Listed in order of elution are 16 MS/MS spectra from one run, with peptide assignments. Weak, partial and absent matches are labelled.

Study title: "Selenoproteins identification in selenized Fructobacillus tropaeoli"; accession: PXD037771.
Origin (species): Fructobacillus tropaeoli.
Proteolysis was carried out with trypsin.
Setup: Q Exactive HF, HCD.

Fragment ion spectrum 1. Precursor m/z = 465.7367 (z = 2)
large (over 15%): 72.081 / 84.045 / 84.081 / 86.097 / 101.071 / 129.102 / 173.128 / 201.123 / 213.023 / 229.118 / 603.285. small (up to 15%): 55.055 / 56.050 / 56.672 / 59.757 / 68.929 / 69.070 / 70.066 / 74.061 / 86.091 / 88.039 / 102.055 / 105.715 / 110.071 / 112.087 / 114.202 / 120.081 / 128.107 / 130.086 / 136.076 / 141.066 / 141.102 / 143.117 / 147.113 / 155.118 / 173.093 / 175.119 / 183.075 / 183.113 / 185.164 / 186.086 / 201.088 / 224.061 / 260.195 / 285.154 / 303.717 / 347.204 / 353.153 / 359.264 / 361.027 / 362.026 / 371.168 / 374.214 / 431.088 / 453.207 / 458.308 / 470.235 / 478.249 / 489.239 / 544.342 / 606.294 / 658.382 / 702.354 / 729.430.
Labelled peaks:
y1 +R: 175.119
y3 +QA: 374.214
y4 +D: 489.239
y5 +N: 603.285
y6 +V: 702.354
b2 +DL: 229.118
a1: 88.039
a2: 201.123
Imm-V: 72.081
Imm-Q-17: 84.045
Imm-L/I: 86.097
Imm-Q: 101.071
Imm-R-17: 112.087
Ranked matches:
* DLVNDQAR [more likely than not]

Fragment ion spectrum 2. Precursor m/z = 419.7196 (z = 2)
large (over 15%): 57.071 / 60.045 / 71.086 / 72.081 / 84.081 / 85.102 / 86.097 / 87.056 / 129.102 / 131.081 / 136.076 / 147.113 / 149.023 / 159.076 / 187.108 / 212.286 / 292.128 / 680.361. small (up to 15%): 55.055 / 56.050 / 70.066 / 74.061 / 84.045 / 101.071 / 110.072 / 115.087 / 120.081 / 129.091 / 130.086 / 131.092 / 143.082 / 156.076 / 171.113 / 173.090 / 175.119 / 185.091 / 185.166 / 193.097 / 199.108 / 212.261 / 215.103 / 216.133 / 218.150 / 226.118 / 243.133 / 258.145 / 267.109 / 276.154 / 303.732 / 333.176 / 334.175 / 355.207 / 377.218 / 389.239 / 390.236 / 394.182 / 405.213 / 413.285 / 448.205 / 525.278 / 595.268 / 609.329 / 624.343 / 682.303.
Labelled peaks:
y1 +K: 147.113
y2 +E: 276.154
y6: 680.361
b2 +AS: 159.076
y1-18: 129.102
y1-17: 130.086
y2-18: 258.145
y3-18: 405.213
a2: 131.081
Imm-S: 60.045
Imm-E-18: 84.045
Imm-K-17: 84.081
Imm-L/I: 86.097
Imm-F: 120.081
Ranked matches:
* ASSGLFEK [about even]

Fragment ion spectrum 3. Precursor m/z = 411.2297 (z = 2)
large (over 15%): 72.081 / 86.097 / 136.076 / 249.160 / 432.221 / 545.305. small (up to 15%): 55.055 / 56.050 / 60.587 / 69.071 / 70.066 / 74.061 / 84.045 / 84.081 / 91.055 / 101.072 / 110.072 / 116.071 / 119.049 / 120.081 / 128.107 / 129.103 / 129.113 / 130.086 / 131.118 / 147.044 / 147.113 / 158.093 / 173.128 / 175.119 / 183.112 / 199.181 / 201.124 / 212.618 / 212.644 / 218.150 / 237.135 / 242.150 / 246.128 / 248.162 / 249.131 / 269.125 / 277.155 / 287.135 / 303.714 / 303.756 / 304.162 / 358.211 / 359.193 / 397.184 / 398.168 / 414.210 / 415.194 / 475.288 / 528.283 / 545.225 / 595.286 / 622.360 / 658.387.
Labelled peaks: nothing assigned
Ranked matches: unknown

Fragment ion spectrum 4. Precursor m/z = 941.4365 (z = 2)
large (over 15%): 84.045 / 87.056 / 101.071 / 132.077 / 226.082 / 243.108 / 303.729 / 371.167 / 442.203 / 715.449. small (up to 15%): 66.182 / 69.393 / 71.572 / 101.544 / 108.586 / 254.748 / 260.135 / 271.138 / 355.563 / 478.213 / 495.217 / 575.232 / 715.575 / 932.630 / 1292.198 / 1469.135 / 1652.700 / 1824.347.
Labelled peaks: nothing assigned
Ranked matches: unknown

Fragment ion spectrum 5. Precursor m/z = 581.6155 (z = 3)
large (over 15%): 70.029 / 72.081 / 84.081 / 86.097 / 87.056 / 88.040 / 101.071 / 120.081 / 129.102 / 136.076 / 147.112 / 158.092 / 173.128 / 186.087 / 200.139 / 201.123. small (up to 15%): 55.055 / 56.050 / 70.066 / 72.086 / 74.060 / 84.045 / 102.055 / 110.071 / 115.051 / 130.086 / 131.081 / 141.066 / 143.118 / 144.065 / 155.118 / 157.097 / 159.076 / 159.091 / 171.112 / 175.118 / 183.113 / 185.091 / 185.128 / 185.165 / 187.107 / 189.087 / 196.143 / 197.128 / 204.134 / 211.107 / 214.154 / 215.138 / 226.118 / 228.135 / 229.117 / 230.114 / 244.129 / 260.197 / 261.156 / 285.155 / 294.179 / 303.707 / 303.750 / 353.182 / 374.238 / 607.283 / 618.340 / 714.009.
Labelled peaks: nothing assigned
Ranked matches: no confident match

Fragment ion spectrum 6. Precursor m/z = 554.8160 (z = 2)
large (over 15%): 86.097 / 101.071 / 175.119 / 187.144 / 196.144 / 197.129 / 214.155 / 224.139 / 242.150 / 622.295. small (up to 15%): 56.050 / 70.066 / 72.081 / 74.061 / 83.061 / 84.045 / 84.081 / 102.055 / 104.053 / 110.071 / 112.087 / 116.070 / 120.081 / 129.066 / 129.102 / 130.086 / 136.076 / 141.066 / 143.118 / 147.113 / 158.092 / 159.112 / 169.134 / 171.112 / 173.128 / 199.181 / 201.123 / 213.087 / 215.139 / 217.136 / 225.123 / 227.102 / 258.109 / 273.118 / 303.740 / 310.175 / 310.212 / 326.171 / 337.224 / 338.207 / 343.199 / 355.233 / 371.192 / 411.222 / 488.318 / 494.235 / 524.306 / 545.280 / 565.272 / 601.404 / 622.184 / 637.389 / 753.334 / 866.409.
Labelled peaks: nothing assigned
Ranked matches: no reliable match
A peptide near this m/z would explain some peaks: QLLMGAGFDR [z=2] - y1 175.119, b2 242.150, b3 355.233, y4 494.235, y5 565.272, y6 622.295, y7 753.334

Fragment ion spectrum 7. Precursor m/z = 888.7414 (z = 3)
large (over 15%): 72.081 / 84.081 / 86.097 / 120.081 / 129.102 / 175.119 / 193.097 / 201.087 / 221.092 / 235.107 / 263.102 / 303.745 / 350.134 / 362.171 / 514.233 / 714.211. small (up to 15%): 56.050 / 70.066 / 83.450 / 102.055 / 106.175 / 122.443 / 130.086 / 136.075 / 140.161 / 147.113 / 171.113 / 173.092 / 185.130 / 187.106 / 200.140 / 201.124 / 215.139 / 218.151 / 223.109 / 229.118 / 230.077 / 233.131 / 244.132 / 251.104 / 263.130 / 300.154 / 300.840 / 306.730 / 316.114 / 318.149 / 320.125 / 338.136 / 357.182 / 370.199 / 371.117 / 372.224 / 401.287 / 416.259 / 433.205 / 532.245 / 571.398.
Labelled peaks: nothing assigned
Ranked matches: no reliable match

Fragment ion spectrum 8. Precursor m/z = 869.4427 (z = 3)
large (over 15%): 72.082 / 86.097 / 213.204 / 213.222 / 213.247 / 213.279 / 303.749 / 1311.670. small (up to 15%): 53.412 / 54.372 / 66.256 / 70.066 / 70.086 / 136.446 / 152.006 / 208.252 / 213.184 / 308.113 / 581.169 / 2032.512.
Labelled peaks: nothing assigned
Ranked matches: no reliable match

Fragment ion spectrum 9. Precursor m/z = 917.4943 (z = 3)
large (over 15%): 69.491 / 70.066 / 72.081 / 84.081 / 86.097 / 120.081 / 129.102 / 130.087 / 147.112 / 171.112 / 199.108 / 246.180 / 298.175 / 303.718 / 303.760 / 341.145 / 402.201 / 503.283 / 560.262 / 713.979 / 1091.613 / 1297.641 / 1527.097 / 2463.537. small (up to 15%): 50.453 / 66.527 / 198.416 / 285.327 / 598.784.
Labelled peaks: nothing assigned
Ranked matches: unidentified

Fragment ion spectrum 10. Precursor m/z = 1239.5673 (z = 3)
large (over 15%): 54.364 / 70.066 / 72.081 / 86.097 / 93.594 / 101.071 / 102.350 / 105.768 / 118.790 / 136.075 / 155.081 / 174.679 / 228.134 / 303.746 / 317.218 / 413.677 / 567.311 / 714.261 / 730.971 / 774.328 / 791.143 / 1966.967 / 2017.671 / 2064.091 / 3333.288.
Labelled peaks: nothing assigned
Ranked matches: no peptide assigned

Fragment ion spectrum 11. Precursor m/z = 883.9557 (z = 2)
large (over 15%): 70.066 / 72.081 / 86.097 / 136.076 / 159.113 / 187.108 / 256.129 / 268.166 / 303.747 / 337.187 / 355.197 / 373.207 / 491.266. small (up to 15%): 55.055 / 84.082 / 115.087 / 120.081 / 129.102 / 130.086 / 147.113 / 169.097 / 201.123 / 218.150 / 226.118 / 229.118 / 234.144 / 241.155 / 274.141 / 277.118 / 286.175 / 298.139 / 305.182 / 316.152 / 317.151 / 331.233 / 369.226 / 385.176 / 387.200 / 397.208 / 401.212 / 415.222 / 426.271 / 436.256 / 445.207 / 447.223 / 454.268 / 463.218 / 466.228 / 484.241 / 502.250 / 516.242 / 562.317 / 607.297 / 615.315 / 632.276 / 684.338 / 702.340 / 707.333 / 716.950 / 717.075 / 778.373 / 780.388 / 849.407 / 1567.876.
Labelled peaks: nothing assigned
Ranked matches: no peptide assigned

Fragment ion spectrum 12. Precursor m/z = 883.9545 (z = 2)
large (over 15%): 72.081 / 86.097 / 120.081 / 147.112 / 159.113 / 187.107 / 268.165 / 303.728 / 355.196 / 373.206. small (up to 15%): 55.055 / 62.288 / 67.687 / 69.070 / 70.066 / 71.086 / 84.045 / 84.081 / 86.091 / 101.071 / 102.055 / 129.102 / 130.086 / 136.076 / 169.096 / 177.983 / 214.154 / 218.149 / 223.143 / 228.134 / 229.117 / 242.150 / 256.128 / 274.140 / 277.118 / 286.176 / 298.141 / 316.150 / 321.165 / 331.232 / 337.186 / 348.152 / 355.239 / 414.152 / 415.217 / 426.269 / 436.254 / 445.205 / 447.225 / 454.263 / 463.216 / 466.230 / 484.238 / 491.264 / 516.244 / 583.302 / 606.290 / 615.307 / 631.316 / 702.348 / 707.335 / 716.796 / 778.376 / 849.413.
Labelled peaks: nothing assigned
Ranked matches: unassigned

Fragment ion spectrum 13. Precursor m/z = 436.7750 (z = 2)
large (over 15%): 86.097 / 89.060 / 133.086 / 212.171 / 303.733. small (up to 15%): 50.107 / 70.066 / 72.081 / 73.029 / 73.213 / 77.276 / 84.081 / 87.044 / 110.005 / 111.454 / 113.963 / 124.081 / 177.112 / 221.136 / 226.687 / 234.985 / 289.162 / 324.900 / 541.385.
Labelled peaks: nothing assigned
Ranked matches: none found

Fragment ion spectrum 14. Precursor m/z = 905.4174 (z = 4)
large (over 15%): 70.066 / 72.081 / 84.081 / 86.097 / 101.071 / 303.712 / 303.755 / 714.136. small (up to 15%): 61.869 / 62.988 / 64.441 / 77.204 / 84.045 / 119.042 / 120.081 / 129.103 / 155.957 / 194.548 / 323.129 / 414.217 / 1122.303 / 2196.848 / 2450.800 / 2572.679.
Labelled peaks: nothing assigned
Ranked matches: no peptide assigned

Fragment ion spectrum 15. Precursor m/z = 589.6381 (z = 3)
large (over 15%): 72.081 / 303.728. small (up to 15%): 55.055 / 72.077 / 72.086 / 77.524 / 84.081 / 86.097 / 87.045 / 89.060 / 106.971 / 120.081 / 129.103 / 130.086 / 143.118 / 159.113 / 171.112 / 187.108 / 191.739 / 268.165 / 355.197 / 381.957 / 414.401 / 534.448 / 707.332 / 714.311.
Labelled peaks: nothing assigned
Ranked matches: not identified

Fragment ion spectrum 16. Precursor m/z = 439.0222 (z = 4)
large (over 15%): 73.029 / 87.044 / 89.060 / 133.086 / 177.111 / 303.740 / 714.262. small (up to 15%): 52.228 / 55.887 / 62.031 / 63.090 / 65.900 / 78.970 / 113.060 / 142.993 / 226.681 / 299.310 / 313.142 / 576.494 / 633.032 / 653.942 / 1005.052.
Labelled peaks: nothing assigned
Ranked matches: no peptide assigned